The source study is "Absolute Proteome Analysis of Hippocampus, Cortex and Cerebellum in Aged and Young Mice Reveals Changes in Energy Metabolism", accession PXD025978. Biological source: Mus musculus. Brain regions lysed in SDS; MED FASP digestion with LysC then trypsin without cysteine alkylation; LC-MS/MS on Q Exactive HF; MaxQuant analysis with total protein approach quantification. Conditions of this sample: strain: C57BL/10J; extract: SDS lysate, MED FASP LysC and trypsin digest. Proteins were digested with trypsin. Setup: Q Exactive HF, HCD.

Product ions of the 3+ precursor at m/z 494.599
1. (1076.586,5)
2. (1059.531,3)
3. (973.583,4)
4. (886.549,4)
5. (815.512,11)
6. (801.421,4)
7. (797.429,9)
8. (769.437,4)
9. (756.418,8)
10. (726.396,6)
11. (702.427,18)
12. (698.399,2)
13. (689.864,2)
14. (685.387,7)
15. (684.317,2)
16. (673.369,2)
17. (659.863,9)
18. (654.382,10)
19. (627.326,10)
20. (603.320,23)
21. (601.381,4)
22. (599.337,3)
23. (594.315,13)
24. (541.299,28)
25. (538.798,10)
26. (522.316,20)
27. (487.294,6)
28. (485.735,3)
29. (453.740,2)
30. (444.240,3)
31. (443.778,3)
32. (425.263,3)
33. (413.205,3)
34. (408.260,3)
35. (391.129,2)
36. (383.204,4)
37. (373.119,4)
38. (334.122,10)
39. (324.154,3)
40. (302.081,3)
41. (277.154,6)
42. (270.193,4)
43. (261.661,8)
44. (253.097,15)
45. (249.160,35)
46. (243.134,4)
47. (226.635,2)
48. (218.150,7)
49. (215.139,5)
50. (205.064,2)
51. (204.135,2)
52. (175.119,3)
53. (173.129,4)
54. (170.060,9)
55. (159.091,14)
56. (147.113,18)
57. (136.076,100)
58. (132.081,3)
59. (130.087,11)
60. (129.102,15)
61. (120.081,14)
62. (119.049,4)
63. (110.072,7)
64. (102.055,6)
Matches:
#1 YLECSALTQRGLK (confidence 99%)
PTMs: none
Molecular formula: C64H108N18O20S
Calculated mass: 1480.7708 Da
Cleavages seen: 9 of 12
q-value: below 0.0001
Observed mass: 1480.775 Da
Labelled peaks: [(102.06, "imm(E)"), (129.10, "y1-H2O"), (130.09, "y1-NH3"), (136.08, "imm(Y)"), (147.11, "y1"), (215.14, "internal-LT"), (243.13, "internal-LE"), (249.16, "a2"), (277.15, "b2"), (391.13, "internal-ECSA"), (408.26, "y7^2"), (443.78, "y8^2"), (487.29, "y9^2"), (538.80, "y10^2"), (594.32, "y11-H2O^2"), (601.38, "y5"), (603.32, "y11^2"), (659.86, "y12^2"), (702.43, "y6"), (815.51, "y7"), (886.55, "y8"), (973.58, "y9"), (1076.59, "y10")]